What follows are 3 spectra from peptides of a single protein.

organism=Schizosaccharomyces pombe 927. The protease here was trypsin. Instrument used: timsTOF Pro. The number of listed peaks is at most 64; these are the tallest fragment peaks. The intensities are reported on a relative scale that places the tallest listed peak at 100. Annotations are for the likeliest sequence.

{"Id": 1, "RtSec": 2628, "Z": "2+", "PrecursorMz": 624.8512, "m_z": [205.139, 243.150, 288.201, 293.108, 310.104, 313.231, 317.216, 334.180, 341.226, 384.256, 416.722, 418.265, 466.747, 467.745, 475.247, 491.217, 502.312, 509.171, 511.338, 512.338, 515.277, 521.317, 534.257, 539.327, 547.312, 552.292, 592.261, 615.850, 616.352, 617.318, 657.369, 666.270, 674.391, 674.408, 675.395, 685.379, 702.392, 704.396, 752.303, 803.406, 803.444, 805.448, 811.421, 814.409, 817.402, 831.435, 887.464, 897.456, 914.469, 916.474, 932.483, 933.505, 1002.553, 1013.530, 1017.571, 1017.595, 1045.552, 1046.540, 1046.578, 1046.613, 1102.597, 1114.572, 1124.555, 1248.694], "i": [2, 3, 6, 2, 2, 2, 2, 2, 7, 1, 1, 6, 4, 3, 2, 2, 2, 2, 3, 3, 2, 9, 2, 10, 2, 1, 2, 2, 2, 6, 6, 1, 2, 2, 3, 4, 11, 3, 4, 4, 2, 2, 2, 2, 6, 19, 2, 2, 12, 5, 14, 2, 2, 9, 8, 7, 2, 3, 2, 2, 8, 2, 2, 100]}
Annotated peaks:
317.22 → y3 +LGK
418.27 → y4 +T
547.31 → y5 +E
811.42 → y7 +TY
341.23 → b3 +RLA
539.33 → b5 +PT
702.39 → b6 +Y
831.44 → b7 +E
932.48 → b8 +T
466.75 → b8 2+
1045.55 → b9 +L
1102.60 → b10 +G
521.32 → b5-H2O
685.38 → b6-NH3
814.41 → b7-NH3
914.47 → b8-H2O
313.23 → a3
511.34 → a5
803.44 → a7
1017.57 → a9
615.85 → prec-H2O 2+
1248.69 → prec
592.26 → internal PTYET
616.35 → prec-H2O 2+ iso1
Rank 1: RLAPTYETLGK
Probability correct: 0.99
Next best: none

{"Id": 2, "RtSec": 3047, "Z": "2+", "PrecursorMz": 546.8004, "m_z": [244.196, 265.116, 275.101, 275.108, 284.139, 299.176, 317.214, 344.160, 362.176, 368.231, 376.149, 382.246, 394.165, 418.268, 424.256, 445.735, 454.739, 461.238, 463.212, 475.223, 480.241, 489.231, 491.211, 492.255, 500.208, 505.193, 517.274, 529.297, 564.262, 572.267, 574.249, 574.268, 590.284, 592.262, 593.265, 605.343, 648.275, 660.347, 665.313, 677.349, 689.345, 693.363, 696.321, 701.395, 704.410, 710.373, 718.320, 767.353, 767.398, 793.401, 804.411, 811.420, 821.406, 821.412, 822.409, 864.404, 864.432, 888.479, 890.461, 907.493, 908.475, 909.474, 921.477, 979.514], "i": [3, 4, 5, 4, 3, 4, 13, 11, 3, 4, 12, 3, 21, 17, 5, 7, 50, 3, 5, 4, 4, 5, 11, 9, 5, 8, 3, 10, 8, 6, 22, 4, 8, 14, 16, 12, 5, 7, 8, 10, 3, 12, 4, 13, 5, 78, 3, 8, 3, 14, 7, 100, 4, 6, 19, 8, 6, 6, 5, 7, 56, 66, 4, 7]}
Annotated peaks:
317.21 → y3 +LGK
418.27 → y4 +T
710.37 → y6 +YE
811.42 → y7 +T
908.48 → y8 +P
454.74 → y8 2+
979.51 → y9 +A
529.30 → y5-H2O
793.40 → y7-H2O
890.46 → y8-H2O
445.74 → y8-H2O 2+
376.15 → internal TYE-H2O
394.17 → internal TYE
491.21 → internal PTYE
592.26 → internal PTYET
Rank 1: LAPTYETLGK
Probability correct: 0.99
Next best: none

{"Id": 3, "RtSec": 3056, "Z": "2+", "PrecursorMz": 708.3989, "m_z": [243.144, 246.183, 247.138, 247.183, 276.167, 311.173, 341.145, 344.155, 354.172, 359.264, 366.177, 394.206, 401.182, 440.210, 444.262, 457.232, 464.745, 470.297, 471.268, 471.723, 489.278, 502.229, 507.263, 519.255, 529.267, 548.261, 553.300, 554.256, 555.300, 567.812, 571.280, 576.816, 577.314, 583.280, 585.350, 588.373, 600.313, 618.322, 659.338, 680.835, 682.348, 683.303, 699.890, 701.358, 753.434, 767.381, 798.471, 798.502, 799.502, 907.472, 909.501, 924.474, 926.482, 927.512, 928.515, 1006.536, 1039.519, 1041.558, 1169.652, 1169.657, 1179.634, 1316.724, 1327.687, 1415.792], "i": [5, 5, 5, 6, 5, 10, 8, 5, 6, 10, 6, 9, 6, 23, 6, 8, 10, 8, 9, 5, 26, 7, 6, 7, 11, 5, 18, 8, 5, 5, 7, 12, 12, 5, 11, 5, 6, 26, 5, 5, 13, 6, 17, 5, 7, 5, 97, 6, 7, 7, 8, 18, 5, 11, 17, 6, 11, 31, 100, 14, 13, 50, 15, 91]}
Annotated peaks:
246.18 → y2 +VK
359.26 → y3 +I
798.47 → y7
927.51 → y8 +E
1041.56 → y9 +N
1169.65 → y10 +K
1316.72 → y11 +F
489.28 → b4
618.32 → b5 +E
464.75 → b8 2+ +PNV
529.27 → b9 2+ +E
470.30 → y4-H2O
909.50 → y8-H2O
471.27 → b4-H2O
600.31 → b5-H2O
1039.52 → b9-H2O
699.89 → prec-NH3 2+
1415.79 → prec
243.14 → internal KN
311.17 → internal PNV
341.15 → internal NEP
440.21 → internal EPNV
519.26 → internal FKNE
553.30 → internal PNVEI
Rank 1: VFKNEPNVEIVK
Probability correct: 0.99
Next best: none

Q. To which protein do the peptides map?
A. Protein disulfide-isomerase C17H9.14c (SPAC17H9.14c, O13811).

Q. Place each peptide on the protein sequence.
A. RLAPTYETLGK (175-185), LAPTYETLGK (176-185), VFKNEPNVEIVK (186-197).

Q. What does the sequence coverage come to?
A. 23 of 359 residues, which is 6%.